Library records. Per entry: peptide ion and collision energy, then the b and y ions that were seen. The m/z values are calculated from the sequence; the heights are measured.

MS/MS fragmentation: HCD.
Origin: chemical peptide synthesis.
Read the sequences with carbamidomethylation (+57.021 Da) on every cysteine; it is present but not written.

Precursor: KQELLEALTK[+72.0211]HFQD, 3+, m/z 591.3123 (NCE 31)
134.0448=0.512 = y1,257.1608=0.156 = b2,262.1034=0.137 = y2,306.6894=0.082 = b5 2+,386.2034=0.127 = b3,406.7292=0.028 = b7 2+,
409.1718=0.086 = y3,424.2009=0.096 = y6 2+,480.7429=0.047 = y7 2+,499.2875=0.773 = b4,513.7951=0.058 = b9 2+,516.2615=0.027 = y8 2+,
546.2307=0.504 = y4,612.3715=0.714 = b5,613.8531=0.016 = b10 2+,682.3826=0.061 = b11 2+,741.4141=0.981 = b6,746.3468=0.390 = y5,
755.9169=0.162 = b12 2+,812.4512=1.000 = b7,819.9461=0.258 = b13 2+,847.3945=0.629 = y6,925.5353=0.351 = b8,960.4785=0.196 = y7,
1026.5830=0.092 = b9,1031.5156=0.157 = y8,1160.5582=0.025 = y9,1226.6991=0.061 = b10,1510.8264=0.009 = b12

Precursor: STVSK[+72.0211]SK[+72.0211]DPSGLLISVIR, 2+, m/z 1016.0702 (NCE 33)
175.1190=0.196 = y1,189.0870=0.060 = b2,288.1554=0.179 = b3,288.2030=0.044 = y2,375.1874=0.101 = b4,474.3035=0.188 = y4,
575.3035=0.025 = b5,587.3875=0.061 = y5,700.4716=0.067 = y6,870.5771=0.071 = y8,957.6091=0.048 = y9,1054.6619=1.000 = y10,
1169.6888=0.292 = y11,1369.8049=0.135 = y12,1456.8369=0.305 = y13,1743.9851=0.025 = y15

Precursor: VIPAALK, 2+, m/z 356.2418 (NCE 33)
147.1128=0.547 = y1,213.1598=0.196 = b2,250.1656=0.375 = y5 2+,260.1969=0.464 = y2,331.2340=0.482 = y3,402.2711=0.548 = y4,
499.3239=1.000 = y5,612.4079=0.023 = y6

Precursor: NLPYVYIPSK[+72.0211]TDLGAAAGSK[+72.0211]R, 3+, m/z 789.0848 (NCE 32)
175.1190=0.205 = y1,228.1343=0.039 = b2,325.1870=0.094 = b3,462.2671=0.089 = y3,488.2504=0.023 = b4,519.2885=0.434 = y4,
587.3188=0.083 = b5,590.3256=0.440 = y5,661.3628=0.391 = y6,732.3999=0.112 = y7,750.3821=0.127 = b6,751.8941=0.143 = y14 2+,
788.9165=0.064 = b13 2+,789.4213=1.000 = y8,808.4361=0.015 = y15 2+,863.4662=0.101 = b7,902.5054=0.090 = y9,1017.5323=0.107 = y10,
1118.5801=0.144 = y11,1247.6670=0.007 = b10,1318.6962=0.006 = y12,1502.7809=0.063 = y14,1615.8650=0.016 = y15,1633.8472=0.011 = b14

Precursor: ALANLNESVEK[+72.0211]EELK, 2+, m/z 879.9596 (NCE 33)
147.1128=0.109 = y1,185.1284=0.040 = b2,256.1656=1.000 = b3,260.1969=0.025 = y2,483.2926=0.023 = b5,597.3355=0.084 = b6,
1041.5211=0.033 = b10,1162.5837=0.394 = y9,1276.6267=0.263 = y10,1503.7537=0.108 = y12

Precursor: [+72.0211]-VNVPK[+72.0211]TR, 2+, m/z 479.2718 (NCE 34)
172.0968=0.215 = b1,175.1190=0.203 = y1,286.1397=0.330 = b2,287.1714=0.104 = y4 2+,476.2827=0.056 = y3,573.3355=1.000 = y4,
672.4039=0.082 = y5,786.4468=0.115 = y6

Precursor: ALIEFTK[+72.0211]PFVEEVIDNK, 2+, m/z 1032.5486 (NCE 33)
147.1128=0.154 = y1,185.1284=0.373 = b2,261.1557=0.185 = y2,298.2125=0.211 = b3,376.1827=0.150 = y3,427.2551=0.149 = b4,
473.2480=0.197 = y8 2+,489.2667=0.217 = y4,574.3235=0.032 = b5,588.3351=0.221 = y5,595.3086=0.026 = y10 2+,674.3634=0.048 = b11 2+,
675.3712=0.049 = b6,695.3666=0.034 = y11 2+,717.3777=0.113 = y6,846.4203=0.141 = y7,945.4888=0.071 = y8,1092.5571=0.048 = y9,
1189.6100=1.000 = y10,1389.7261=0.144 = y11,1490.7737=0.157 = y12,1637.8422=0.085 = y13,1766.8848=0.034 = y14

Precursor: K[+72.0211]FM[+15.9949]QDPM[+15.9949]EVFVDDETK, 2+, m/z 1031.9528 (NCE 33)
147.1128=0.152 = y1,248.1605=0.396 = y2,348.1918=0.883 = b2,377.2031=0.142 = y3,492.2300=0.543 = y4,495.2272=0.736 = b3,
607.2570=0.859 = y5,623.2858=0.102 = b4,663.3001=0.080 = y11 2+,706.3254=0.515 = y6,738.3127=0.365 = b5,835.3655=0.109 = b6,
853.3938=1.000 = y7,952.4622=0.299 = y8,1081.5048=0.261 = y9,1111.4435=0.080 = b8,1228.5402=0.099 = y10,1325.5930=0.865 = y11,
1440.6199=0.199 = y12

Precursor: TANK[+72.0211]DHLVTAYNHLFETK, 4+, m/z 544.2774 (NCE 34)
147.1128=0.393 = y1,173.0921=0.550 = b2,248.1605=1.000 = y2,370.1721=0.049 = b6 2+,377.2031=0.098 = y3,387.7109=0.171 = y6 2+,
444.7323=0.072 = y7 2+,476.2484=0.051 = b8 2+,524.2715=0.482 = y4,526.2640=0.118 = y8 2+,526.7722=0.055 = b9 2+,561.7825=0.100 = y9 2+,
562.2908=0.050 = b10 2+,612.3064=0.246 = y10 2+,629.9915=0.080 = y15 3+,637.3555=0.431 = y5,661.8406=0.049 = y11 2+,668.0058=0.280 = y16 3+,
691.6848=0.074 = y17 3+,718.3826=0.071 = y12 2+,739.3369=0.090 = b6,769.3734=0.030 = b13 2+,774.4145=0.276 = y6,786.9121=0.067 = y13 2+,
852.4210=0.068 = b7,888.4574=0.253 = y7,944.4836=0.036 = y15 2+,951.4894=0.179 = b8,1051.5208=0.158 = y8,1052.5371=0.112 = b9,
1122.5579=0.090 = y9,1123.5742=0.092 = b10,1223.6055=0.142 = y10,1322.6740=0.094 = y11,1435.7579=0.067 = y12